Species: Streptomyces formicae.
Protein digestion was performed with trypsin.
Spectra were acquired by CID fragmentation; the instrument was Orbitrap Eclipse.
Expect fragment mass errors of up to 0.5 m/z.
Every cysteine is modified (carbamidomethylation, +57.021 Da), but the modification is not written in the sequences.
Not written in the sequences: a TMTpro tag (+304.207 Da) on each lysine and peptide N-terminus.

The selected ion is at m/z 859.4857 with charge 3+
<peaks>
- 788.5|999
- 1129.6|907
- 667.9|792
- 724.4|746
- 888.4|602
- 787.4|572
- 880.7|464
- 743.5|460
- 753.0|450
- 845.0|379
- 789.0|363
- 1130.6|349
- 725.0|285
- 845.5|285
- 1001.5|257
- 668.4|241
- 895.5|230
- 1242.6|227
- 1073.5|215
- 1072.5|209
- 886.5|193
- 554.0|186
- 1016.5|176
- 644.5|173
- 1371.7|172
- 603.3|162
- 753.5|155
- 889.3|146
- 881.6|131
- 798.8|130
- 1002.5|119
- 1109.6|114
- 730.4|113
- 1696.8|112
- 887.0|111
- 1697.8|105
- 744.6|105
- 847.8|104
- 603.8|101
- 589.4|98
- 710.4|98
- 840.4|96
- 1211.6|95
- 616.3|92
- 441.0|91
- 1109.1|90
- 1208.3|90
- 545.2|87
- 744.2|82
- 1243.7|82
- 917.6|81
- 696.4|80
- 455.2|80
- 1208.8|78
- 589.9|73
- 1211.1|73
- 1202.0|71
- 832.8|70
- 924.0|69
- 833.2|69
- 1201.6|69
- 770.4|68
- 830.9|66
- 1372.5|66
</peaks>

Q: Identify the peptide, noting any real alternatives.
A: LLLVHPEVEIGALTGNANAGQR
Confidence: firm, 99%
Competing matches: -

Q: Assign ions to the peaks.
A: b12(2+) 788.5, y12 1129.6, b9(2+) 667.9, b10(2+) 724.4, y9 888.4, y8 787.4, b5 880.7, b4 743.5, b11(2+) 753.0, b13(2+) 845.0, y12 13C 1130.6, y10 1001.5, b14(2+) 895.5, y13 1242.6, b18(2+) 1073.5, y11 1072.5, b14-18(2+) 886.5, b7(2+) 554.0, b17(2+) 1016.5, b3 644.5, y14 1371.7, b8(2+) 603.3, y9 13C 889.3, b5 13C 881.6, y10 13C 1002.5, b19(2+) 1109.6, y7 730.4, y17 1696.8, y17 13C 1697.8, y17-17(2+) or y17-18(2+) 840.4, y6 616.3, b5(2+) 441.0, y5 545.2, b11-18(2+) 744.2, y13 13C 1243.7, y18(2+) 917.6, b21(2+) 1202.0, b15(2+) 924.0, y8-17 770.4, y14 13C 1372.5

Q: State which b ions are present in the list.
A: b3, b4, b5, b7, b8, b9, b10, b11, b12, b13, b14, b15, b17, b18, b19 and b21.

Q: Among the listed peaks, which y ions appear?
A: y5, y6, y7, y8, y9, y10, y11, y12, y13, y14, y17 and y18.